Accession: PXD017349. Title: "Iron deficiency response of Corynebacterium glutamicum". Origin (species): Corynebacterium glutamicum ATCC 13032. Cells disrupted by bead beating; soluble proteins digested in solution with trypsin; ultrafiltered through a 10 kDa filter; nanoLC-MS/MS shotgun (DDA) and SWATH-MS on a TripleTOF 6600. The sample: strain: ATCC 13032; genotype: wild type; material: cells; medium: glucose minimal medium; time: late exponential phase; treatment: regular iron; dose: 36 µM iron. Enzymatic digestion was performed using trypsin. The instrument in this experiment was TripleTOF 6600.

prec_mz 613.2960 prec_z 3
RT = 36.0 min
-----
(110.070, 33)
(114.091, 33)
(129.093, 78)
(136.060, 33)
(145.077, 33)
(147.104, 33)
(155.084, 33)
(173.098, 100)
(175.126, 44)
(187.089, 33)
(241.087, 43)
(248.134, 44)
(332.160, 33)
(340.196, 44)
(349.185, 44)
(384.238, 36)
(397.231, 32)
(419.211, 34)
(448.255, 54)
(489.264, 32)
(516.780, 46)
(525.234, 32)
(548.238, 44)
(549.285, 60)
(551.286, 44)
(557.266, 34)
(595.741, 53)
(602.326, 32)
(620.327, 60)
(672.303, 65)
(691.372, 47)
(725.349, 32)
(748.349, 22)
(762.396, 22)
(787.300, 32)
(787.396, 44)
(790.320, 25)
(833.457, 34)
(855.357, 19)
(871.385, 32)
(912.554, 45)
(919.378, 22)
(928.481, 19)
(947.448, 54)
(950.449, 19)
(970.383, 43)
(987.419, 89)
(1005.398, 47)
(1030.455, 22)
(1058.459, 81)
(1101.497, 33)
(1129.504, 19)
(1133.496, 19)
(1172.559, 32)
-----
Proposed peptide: EAEQERFDAAAATVSSR [0.90]
Chemical formula: C75H120N24O30; Theoretical neutral mass: 1836.8602 Da; Error: +3.2 ppm; Matched intensity: 24%; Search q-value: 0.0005; Protein match: Phosphoenolpyruvate-protein phosphotransferase (Cgl1933, Q8NP83)
Peak labels:
y3: 349.185
y4: 448.255
y6: 620.327
y7: 691.372
y8: 762.396
y9: 833.457
y3-NH3: 332.160
y6-H2O: 602.326
b8-H2O: 987.419
b9-H2O: 1058.459
b10-H2O: 1129.504